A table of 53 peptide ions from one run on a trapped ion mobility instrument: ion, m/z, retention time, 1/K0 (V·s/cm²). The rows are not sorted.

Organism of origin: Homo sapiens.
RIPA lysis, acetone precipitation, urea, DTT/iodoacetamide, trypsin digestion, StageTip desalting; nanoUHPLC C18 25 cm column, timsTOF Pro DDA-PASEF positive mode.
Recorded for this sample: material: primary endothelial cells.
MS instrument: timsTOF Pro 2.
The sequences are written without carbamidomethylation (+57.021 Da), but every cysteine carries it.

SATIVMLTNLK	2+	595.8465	41.9	0.910
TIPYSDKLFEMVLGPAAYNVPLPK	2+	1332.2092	61.6	1.379
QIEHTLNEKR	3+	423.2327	6.6	0.732
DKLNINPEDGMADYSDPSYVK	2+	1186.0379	33.6	1.229
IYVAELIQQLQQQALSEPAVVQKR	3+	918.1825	61.0	1.102
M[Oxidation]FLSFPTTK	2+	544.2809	36.3	0.859
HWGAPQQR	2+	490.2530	7.6	0.829
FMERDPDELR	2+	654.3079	14.9	0.949
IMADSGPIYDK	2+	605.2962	18.4	0.915
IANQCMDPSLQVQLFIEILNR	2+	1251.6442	63.1	1.291
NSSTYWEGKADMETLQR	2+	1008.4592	24.8	1.222
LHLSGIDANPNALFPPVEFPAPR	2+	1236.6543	57.6	1.290
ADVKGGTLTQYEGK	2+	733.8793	12.2	0.992
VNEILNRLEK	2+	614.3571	22.0	0.964
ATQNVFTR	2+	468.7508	12.2	0.811
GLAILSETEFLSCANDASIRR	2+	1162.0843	52.2	1.312
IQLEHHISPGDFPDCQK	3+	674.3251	23.0	0.884
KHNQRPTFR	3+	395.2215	5.5	0.738
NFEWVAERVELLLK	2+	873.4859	60.9	1.161
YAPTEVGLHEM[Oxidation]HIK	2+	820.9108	15.0	1.107
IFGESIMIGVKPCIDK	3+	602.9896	44.9	0.888
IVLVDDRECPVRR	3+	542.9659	17.3	0.799
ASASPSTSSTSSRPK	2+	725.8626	5.7	1.022
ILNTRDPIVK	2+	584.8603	16.9	0.907
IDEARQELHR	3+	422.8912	7.3	0.709
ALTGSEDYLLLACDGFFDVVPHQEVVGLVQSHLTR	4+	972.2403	61.2	1.135
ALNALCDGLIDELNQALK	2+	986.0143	60.9	1.151
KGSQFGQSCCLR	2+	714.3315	10.2	0.958
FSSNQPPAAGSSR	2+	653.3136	8.3	0.915
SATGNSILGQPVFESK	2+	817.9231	35.2	1.043
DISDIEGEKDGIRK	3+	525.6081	14.2	0.805
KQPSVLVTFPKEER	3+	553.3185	22.9	0.897
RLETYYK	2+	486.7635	9.4	0.841
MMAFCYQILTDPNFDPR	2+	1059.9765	56.9	1.198
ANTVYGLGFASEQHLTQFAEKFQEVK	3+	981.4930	53.7	1.158
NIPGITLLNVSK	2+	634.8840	48.2	0.936
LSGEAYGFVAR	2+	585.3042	24.5	0.909
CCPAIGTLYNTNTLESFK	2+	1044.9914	46.0	1.185
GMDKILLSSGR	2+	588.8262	22.0	0.926
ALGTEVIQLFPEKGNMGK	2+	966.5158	46.5	1.141
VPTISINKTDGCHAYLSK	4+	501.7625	22.4	0.832
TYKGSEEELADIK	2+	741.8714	16.4	0.977
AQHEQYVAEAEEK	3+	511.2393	8.7	0.806
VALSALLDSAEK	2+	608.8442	45.9	0.891
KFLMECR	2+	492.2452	13.9	0.834
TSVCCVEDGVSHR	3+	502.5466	11.3	0.772
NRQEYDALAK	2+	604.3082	9.6	0.918
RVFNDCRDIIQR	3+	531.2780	15.1	0.800
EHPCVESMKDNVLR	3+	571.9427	17.2	0.863
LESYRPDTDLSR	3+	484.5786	15.4	0.757
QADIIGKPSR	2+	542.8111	9.8	0.884
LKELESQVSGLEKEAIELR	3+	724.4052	42.1	0.985
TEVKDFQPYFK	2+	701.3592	26.5	0.992